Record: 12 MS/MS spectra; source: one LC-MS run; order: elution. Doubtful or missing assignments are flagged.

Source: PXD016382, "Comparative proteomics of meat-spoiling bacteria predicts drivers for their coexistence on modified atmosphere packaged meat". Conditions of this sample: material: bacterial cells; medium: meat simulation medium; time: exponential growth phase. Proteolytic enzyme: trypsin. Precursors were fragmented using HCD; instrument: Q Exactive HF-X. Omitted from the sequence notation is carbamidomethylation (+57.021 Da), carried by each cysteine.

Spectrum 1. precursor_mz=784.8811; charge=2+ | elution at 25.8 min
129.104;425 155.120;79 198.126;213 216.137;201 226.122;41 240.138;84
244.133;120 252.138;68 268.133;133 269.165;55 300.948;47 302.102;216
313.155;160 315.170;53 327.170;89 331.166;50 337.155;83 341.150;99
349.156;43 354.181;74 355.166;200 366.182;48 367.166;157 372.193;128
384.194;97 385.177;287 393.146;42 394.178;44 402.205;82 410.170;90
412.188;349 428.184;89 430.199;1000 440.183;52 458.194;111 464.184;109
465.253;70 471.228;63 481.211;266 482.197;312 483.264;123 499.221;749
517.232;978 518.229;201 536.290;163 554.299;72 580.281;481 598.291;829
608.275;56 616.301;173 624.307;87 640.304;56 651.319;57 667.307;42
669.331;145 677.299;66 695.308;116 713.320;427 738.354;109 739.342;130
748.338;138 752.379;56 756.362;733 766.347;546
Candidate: none found

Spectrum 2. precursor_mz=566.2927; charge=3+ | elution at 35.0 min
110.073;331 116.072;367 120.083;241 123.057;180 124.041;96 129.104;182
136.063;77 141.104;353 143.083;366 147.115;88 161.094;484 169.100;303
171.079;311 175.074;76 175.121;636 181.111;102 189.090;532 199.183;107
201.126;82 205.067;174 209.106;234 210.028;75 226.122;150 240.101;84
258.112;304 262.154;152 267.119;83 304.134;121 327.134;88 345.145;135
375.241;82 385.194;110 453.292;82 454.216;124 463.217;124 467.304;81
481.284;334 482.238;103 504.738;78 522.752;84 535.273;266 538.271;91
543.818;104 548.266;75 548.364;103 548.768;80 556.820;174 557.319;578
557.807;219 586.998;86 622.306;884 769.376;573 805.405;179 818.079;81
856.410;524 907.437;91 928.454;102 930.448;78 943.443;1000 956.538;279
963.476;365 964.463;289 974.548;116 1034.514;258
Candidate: none found

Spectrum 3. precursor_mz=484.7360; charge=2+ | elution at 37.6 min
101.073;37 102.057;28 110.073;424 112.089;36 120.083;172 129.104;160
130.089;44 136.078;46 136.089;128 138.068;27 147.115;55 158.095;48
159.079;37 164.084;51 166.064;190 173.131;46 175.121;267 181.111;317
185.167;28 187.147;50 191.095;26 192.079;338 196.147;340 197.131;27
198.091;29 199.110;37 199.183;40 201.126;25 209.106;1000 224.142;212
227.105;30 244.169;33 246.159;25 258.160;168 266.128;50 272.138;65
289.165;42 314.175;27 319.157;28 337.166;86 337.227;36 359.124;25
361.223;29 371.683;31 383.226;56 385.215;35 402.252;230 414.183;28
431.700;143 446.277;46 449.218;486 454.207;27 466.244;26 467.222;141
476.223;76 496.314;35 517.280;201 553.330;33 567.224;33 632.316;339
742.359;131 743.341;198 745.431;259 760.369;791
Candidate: AHQDDINR (prob. 0.99)
Fragment ions: y1 = 175.12; y2 = 289.17; y3 = 402.25; y4 = 517.28; y6 = 760.37; y7++ = 449.22; b2 = 209.11; b3 = 337.17; b5 = 567.22; y1-NH3 = 158.10; y2-NH3 = 272.14; y6-H2O = 742.36; y6-NH3 = 743.34; y6-H2O++ = 371.68; b2-H2O = 191.10; b3-H2O = 319.16; a2 = 181.11; prec-NH3++ = 476.22; int HQ = 266.13; int QDD = 359.12; immonium Q = 101.07; immonium H = 110.07; immonium R-NH3 = 112.09

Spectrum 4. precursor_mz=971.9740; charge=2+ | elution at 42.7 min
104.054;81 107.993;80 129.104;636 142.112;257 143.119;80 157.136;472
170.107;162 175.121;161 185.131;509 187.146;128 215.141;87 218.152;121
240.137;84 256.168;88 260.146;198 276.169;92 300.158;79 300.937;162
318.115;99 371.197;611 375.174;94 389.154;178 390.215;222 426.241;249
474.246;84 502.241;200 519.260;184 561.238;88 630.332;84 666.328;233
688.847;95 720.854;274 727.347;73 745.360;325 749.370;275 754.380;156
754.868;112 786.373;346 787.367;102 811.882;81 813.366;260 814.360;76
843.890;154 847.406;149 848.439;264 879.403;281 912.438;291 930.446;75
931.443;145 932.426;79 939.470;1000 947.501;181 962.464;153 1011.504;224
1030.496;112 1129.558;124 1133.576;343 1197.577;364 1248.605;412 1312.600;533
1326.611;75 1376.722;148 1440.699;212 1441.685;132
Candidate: AIADMKDGEVVM(ox)FENTR selected as M+1 (prob. 0.99)
Fragment ions: y1 = 175.12; y2 = 276.17; y3 = 390.22; y4 = 519.26; y5 = 666.33; y6 = 813.37; y7 = 912.44; y8 = 1011.50; y10 = 1197.58; y11 = 1312.60; y12 = 1440.70; y12++ = 720.85; y13++ = 786.37; y14++ = 843.89; y15++ = 879.40; b2 = 185.13; b3 = 256.17; b4 = 371.20; b5 = 502.24; b6 = 630.33; b7 = 745.36; b9 = 931.44; b10 = 1030.50; b11 = 1129.56; y6-CH4SO = 749.37; y7-CH4SO = 848.44; y8-CH4SO = 947.50; y10-CH4SO = 1133.58; y11-CH4SO = 1248.61; y15-CH4SO++ = 847.41; b7-H2O = 727.35; a2 = 157.14; a5 = 474.25; prec-CH4SO++ = 939.47; prec-H2O++ = 962.46; int MK = 260.15; int IAD = 300.16; int ADM = 318.12; int DMK = 375.17; immonium M = 104.05

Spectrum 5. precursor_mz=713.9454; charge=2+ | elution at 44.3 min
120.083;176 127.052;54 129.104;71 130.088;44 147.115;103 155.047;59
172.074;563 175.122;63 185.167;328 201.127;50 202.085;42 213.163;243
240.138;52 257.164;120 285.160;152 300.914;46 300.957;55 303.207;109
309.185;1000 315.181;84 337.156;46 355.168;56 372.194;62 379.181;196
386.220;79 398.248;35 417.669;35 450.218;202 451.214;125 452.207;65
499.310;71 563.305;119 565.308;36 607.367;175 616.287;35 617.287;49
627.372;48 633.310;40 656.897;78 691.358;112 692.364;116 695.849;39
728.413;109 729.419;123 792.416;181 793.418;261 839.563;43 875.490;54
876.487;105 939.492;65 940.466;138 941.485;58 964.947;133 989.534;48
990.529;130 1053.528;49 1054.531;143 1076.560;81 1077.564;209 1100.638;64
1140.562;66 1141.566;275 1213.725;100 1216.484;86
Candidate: IVLCTGRPLIGVK selected as M+1 (prob. 0.99)
Fragment ions: y1 = 147.12; y3 = 303.21; y8 = 839.56; y10 = 1100.64; y11 = 1213.73; y11++ = 607.37; y12++ = 656.90; b2 = 213.16; y1-H2O = 129.10; y1-NH3 = 130.09; a2 = 185.17

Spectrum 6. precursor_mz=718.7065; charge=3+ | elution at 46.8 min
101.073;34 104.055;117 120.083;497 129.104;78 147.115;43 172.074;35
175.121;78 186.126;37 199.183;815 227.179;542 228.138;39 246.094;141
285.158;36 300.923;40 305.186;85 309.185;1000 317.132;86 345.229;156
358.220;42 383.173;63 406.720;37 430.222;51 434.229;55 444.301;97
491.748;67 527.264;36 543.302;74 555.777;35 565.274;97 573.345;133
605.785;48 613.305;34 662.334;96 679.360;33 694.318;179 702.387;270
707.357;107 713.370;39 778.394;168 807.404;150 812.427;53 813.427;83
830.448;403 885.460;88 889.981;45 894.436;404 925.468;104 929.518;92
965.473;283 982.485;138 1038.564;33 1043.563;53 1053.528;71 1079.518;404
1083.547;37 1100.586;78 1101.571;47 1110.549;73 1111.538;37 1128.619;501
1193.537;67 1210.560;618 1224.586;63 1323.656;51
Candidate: ASSHPNIAFGAGNVQEEVGLR selected as M+1 (prob. 0.99)
Fragment ions: y1 = 175.12; y3 = 345.23; y4 = 444.30; y5 = 573.35; y6 = 702.39; y7 = 830.45; y8 = 929.52; y9 = 1043.56; y10 = 1100.59; b4 = 383.17; b7 = 707.36; b8 = 778.39; b9 = 925.47; b10 = 982.49; b10++ = 491.75; b11 = 1053.53; b11++ = 527.26; b12 = 1110.55; b12++ = 555.78; b13 = 1224.59; b14 = 1323.66; b14++ = 662.33; y7-NH3 = 813.43; y7-H2O++ = 406.72; y13-H2O++ = 679.36; int PNIAF = 543.30; immonium Q = 101.07; immonium F = 120.08

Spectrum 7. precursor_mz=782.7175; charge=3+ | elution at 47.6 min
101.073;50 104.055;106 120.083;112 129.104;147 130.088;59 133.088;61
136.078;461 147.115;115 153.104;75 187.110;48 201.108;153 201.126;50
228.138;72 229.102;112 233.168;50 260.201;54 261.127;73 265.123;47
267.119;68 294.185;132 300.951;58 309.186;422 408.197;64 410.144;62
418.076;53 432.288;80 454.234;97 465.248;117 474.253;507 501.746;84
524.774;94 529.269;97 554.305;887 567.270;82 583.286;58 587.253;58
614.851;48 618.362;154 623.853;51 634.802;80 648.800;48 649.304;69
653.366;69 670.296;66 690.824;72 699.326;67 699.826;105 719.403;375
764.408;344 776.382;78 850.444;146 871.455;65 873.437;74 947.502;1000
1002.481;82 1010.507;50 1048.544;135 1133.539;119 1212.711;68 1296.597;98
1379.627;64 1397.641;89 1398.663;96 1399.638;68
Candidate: VDKLHMYDMYTPMTGEATIK selected as M+2 (prob. 0.90)
Fragment ions: y1 = 147.12; y2 = 260.20; y4 = 432.29; y7 = 719.40; y8 = 850.44; y9 = 947.50; y9++ = 474.25; y10 = 1048.54; y10++ = 524.77; b8 = 1002.48; b8++ = 501.75; b9 = 1133.54; b9++ = 567.27; b10 = 1296.60; b10++ = 648.80; b11 = 1397.64; b11++ = 699.33; y1-H2O = 129.10; y1-NH3 = 130.09; y9-H2O++ = 465.25; b11-H2O = 1379.63; a2 = 187.11; prec-NH3+++ = 776.38; int PM-CO = 201.11; int PM = 229.10; int YT = 265.12; int MYD = 410.14; int PMTGEA = 587.25; immonium M = 104.06; immonium Y = 136.08; b10++ M+1 = 649.30; b11++ M+1 = 699.83

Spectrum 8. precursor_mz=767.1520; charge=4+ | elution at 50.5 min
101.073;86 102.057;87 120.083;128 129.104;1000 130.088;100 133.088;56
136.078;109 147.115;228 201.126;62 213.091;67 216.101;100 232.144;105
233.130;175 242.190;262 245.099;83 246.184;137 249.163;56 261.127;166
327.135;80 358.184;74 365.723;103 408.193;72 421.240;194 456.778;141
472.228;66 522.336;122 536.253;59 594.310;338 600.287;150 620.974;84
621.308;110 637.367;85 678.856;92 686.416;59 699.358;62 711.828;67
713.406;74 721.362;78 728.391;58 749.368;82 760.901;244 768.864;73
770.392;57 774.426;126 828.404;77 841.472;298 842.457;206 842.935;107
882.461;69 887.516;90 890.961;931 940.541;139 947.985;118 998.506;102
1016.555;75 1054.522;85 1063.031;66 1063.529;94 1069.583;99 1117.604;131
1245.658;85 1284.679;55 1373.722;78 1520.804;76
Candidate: IKPM(ox)INQVETNPYFQQTELHDYLVK selected as M+1 (prob. 0.95)
Fragment ions: y1 = 147.12; y2 = 246.18; y4 = 522.34; y5 = 637.37; y6 = 774.43; y7 = 887.52; y8 = 1016.56; y9 = 1117.60; y10 = 1245.66; y11 = 1373.72; y12 = 1520.80; y12++ = 760.90; y14++ = 890.96; y14+++ = 594.31; y15++ = 947.99; y16++ = 998.51; y17++ = 1063.03; b2 = 242.19; b6 = 713.41; b7 = 841.47; b7++ = 421.24; b8 = 940.54; b9 = 1069.58; b11 = 1284.68; y1-H2O = 129.10; y1-NH3 = 130.09; y11-NH3++ = 678.86; y17-NH3++ = 1054.52; int TN = 216.10; int PY-CO = 233.13; int PM(ox) = 245.10; int PY = 261.13; int PM(ox)I = 358.18; int PM(ox)IN = 472.23; int PM(ox)INQ = 600.29; int PM(ox)INQV = 699.36; immonium Q = 101.07; immonium E = 102.06; immonium F = 120.08; immonium Y = 136.08; y17++ M+1 = 1063.53

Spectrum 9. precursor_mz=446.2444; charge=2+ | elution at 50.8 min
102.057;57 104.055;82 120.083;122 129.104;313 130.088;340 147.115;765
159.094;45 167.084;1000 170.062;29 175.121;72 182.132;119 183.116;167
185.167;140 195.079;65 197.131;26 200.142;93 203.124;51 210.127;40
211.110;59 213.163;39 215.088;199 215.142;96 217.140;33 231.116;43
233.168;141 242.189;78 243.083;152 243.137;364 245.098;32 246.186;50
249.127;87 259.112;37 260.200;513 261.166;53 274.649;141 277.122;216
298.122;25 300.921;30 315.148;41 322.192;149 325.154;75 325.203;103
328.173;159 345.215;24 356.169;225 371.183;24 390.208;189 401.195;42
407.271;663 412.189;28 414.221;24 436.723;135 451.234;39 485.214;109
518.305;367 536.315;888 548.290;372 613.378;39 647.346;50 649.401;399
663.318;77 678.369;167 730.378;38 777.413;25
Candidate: (pyro)-EMIEFLK (prob. 0.75) / another sequence or form (prob. 0.25)
Fragment ions: y1 = 147.12; y2 = 260.20; y3 = 407.27; y4 = 536.32; y5 = 649.40; y5++ = 325.20; b2 = 243.08; b3 = 356.17; b4 = 485.21; y1-H2O = 129.10; y1-NH3 = 130.09; y2-H2O = 242.19; y4-H2O = 518.31; a2 = 215.09; a3 = 328.17; int IE-CO = 215.14; int FL-CO = 233.17; int IE = 243.14; int EF-CO = 249.13; int EF-H2O = 259.11; int FL = 261.17; int EF = 277.12; int IEF = 390.21; immonium E = 102.06; immonium M = 104.06; immonium F = 120.08

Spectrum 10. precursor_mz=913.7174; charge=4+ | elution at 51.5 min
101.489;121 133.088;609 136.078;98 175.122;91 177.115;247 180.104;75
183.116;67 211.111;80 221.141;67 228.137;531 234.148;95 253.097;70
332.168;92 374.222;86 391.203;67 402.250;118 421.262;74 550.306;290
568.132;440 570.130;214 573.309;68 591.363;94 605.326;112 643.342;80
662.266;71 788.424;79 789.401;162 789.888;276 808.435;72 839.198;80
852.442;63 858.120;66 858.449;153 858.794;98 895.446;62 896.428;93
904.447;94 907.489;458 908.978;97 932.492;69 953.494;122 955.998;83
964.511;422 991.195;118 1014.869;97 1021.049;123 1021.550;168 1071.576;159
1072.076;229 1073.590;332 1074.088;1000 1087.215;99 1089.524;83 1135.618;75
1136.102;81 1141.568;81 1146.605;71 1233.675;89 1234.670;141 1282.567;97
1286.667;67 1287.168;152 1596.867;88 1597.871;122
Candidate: LNYGCALDGISNTQTINPTGLGKDEETRIDNLR selected as M+3 (prob. 0.70) / LNYGCALDGISN(deam)TQTINPTGLGKDEETRIDNLR selected as M+2 (prob. 0.15) / LNYGCALDGISNTQ(deam)TINPTGLGKDEETRIDNLR selected as M+2 (prob. 0.05)
Fragment ions, taking the likeliest candidate: y1 = 175.12; y3 = 402.25; y9++ = 573.31; y14++ = 808.44; y16++ = 907.49; y16+++ = 605.33; y17++ = 964.51; y17+++ = 643.34; y18++ = 1021.05; y19++ = 1071.58; y20++ = 1135.62; y23++ = 1286.67; y23+++ = 858.12; b2 = 228.14; b3 = 391.20; y17-NH3++ = 956.00; b2-NH3 = 211.11; b6-NH3 = 662.27; immonium Y = 136.08; y23+++ M+1 = 858.45; y18++ M+1 = 1021.55; y19++ M+1 = 1072.08; y23++ M+1 = 1287.17

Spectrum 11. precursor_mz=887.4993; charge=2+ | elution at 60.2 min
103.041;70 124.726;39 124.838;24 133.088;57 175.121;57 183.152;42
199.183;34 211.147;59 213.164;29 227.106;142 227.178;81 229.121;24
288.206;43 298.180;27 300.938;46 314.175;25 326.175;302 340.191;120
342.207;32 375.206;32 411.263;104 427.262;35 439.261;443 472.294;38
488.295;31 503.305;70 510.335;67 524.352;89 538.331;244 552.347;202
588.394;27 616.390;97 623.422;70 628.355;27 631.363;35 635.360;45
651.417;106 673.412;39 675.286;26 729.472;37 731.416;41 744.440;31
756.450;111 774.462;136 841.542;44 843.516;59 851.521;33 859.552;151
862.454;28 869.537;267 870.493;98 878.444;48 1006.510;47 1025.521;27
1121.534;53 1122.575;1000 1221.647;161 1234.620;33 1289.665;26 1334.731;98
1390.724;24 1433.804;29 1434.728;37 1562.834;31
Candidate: IPEVLVPYMGGVTEIR selected as M+1 (prob. 0.99)
Fragment ions: y1 = 175.12; y2 = 288.21; y7 = 731.42; y8 = 862.45; y9 = 1025.52; y10 = 1122.58; y11 = 1221.65; y12 = 1334.73; y13 = 1433.80; y14 = 1562.83; b2 = 211.15; b3 = 340.19; b4 = 439.26; b5 = 552.35; b6 = 651.42; a2 = 183.15; a4 = 411.26; a5 = 524.35; a6 = 623.42; int VL = 213.16; int PE = 227.11; int EV = 229.12; int PEV = 326.18; int EVL = 342.21; int PEVLV = 538.33

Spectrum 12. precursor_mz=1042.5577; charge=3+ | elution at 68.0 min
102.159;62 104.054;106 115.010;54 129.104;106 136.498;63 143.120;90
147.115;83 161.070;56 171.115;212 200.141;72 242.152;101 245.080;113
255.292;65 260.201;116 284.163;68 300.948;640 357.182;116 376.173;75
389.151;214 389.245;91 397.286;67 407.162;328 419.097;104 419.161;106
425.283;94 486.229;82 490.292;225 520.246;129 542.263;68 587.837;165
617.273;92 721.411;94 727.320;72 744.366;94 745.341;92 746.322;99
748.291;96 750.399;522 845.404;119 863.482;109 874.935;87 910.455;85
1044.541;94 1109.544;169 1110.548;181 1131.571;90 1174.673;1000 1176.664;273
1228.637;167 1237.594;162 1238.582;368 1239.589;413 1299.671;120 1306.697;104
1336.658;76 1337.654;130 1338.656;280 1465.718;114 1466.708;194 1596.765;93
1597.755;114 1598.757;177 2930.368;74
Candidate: EYNLPADKISITCIEAMPTLLPMFVEK selected as M+2 (prob. 0.90)
Fragment ions: y1 = 147.12; y6 = 750.40; y7 = 863.48; y10 = 1174.67; y10++ = 587.84; b3 = 407.16; b4 = 520.25; b9 = 1044.54; b10 = 1131.57; y1-H2O = 129.10; b3-H2O = 389.15; b13-H2O++ = 744.37; int PMF = 376.17; int PTLL = 425.28; immonium M = 104.05